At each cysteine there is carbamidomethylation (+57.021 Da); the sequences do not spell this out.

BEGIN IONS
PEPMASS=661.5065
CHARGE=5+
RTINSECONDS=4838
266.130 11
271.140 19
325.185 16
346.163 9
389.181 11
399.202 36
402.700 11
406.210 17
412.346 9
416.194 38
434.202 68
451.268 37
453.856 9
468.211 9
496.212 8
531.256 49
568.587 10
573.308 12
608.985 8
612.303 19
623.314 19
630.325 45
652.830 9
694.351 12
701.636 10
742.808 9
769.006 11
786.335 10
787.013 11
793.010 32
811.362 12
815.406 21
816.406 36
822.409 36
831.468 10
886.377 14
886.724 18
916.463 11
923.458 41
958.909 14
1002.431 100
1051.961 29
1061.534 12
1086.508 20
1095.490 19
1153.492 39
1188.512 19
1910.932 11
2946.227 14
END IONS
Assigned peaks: 451.268: y3, 623.314: y5, 694.351: y6, 822.409: y7, 923.458: y8, 1086.508: y9, 612.303: y10^2, 958.909: y15^2, 1002.431: y16^2, 1051.961: y17^2, 701.636: y17^3, 1095.490: y18^2, 769.006: y19^3, 1188.512: y20^2, 271.140: b3, 434.202: b4, 531.256: b5, 630.325: b6, 815.406: b8, 402.700: y7-18^2, 811.362: y13-17^2, 416.194: b4-18, 406.210: a4, 325.185: internal PVQ
Best match: QAAYPVQGIADSVSYDHYDHYTQAGDLYR 99%
Modified residues: none
Elemental formula: C147H207N39O49
Theoretical neutral mass: 3302.4905 Da
Precursor error: +1.7 ppm
Share of listed intensity explained: 65%
Bonds covered: 18 of 28
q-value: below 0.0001
From protein: Vegetative catalase (katA, P26901)
Order taken from the database: Q1-A3, Q7-G8, Y15-D19, G25-D26, L27-R29

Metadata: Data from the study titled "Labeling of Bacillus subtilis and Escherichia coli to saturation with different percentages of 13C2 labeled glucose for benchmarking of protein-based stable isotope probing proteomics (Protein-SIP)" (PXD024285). Species in the dataset: Escherichia coli and Bacillus subtilis subsp. subtilis 6051-HGW. enzyme=trypsin. Spectra from Q Exactive Plus, fragmentation method HCD.